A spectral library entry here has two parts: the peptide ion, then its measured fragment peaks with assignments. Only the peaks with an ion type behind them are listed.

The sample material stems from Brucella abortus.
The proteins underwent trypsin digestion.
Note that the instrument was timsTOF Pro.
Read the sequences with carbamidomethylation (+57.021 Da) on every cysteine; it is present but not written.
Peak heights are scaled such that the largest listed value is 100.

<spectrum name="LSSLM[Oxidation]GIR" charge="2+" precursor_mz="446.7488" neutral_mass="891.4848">
<mz>345.23 428.26 437.74 492.26 541.35 605.35 628.38 692.37 715.41 761.39 779.41</mz>
<RelativeIntensity>8 12 16 27 23 13 100 61 56 9 20</RelativeIntensity>
<label>"y3" "y4-CH4SO" "parent-H2O++" "y4" "y5-CH4SO" "y5" "y6-CH4SO" "y6" "y7-CH4SO" "y7-H2O" "y7"</label>
</spectrum>
Assignment confidence: 0.99

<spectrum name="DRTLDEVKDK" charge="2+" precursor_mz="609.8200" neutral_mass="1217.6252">
<mz>262.14 390.23 486.27 536.77 543.80 552.31 618.35 730.33 733.38 829.41 957.49 1218.64</mz>
<RelativeIntensity>2 4 2 7 1 8 1 4 1 6 4 100</RelativeIntensity>
<label>"y2" "y3" "b4" "b9++" "y9-NH3++" "y9++" "y5" "b6" "y6" "b7" "b8" "parent"</label>
</spectrum>
Assignment confidence: 0.99

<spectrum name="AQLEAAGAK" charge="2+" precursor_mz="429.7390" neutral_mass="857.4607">
<mz>218.15 243.13 272.13 275.17 296.16 313.19 314.17 329.14 346.21 417.25 424.22 425.20 442.23 485.27 495.26 496.24 513.27 528.28 546.29 641.36 659.37 770.41 787.43</mz>
<RelativeIntensity>3 7 1 13 1 3 8 3 15 41 3 8 4 5 1 3 3 18 59 4 100 23 4</RelativeIntensity>
<label>"y2" "internal LE" "internal EAA" "y3" "b3-NH3" "b3" "internal LEA" "internal EAAG" "y4" "y5" "b4-H2O" "b4-NH3" "b4" "a5" "b5-H2O" "b5-NH3" "b5" "y6-H2O" "y6" "y7-H2O" "y7" "y8-NH3" "y8"</label>
</spectrum>
Assignment confidence: 0.99

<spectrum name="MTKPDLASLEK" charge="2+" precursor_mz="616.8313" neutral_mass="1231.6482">
<mz>205.10 215.09 258.15 413.71 476.27 500.79 529.30 551.31 597.33 660.39 775.42 844.43 872.47 957.50 1000.57 1086.54</mz>
<RelativeIntensity>9 5 8 10 15 8 6 11 6 5 5 4 100 5 27 9</RelativeIntensity>
<label>"a2" "b2-H2O" "y2-H2O" "b8-H2O++" "y4" "y9++" "y5-H2O" "y10++" "internal PDLASL" "y6" "y7" "b8" "y8" "b9" "y9" "b10"</label>
</spectrum>
Assignment confidence: 0.99

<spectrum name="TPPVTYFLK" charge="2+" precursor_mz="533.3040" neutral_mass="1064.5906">
<mz>278.15 395.23 412.19 434.25 496.27 525.27 558.29 608.31 671.38 705.36 770.44 867.50 964.55</mz>
<RelativeIntensity>10 11 7 22 8 8 13 7 40 17 26 100 2</RelativeIntensity>
<label>"b3-H2O" "b4" "internal TYF" "y7++" "b5" "internal TYFL" "internal PPVTY" "internal PVTYF" "y5" "internal PPVTYF" "y6" "y7" "y8"</label>
</spectrum>
Assignment confidence: 0.99

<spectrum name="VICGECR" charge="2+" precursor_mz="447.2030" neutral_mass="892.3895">
<mz>318.12 335.15 345.19 347.10 504.19 507.13 521.21 664.22 681.24 794.33</mz>
<RelativeIntensity>3 7 2 4 2 2 37 8 100 15</RelativeIntensity>
<label>"y2-NH3" "y2" "a3" "internal CGE" "y4-NH3" "internal CGEC" "y4" "y5-NH3" "y5" "y6"</label>
</spectrum>
Assignment confidence: 0.99